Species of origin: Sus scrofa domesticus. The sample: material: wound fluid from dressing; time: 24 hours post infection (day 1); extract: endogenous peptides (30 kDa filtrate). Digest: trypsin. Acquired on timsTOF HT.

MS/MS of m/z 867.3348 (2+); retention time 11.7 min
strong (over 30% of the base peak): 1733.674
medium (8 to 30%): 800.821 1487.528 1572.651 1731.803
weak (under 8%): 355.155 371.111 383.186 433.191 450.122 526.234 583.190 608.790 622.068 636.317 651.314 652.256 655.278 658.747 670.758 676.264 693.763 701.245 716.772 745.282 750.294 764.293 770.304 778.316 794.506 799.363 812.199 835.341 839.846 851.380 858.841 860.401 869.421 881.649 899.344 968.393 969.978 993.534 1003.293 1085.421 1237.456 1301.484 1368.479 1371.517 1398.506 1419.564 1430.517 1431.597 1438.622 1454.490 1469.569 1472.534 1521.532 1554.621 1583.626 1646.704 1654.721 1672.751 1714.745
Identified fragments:
433.19	y4+
764.29	y7+ +DSE
835.34	y8+ +A
526.23	b4+
655.28	b5+ +E
770.30	b6+ +D
899.34	b7+ +E
1085.42	b9+ +AD
1301.48	b11+ +SE
1430.52	b12+ +E
1487.53	b13+ +G
800.82	b14++ +L
1583.63	b14-NH3+
858.84	p-NH3++
1733.67	p+
Matches:
1) SYKM(+15.99)EDEADSEEGLD (0.99)
Theoretical neutral mass: 1732.6622 Da
Precursor mass error: -4.1 ppm
Matched intensity: 56%
Backbone bonds with an ion: 10 of 14
Order taken from the database: S1-M4, S10-E11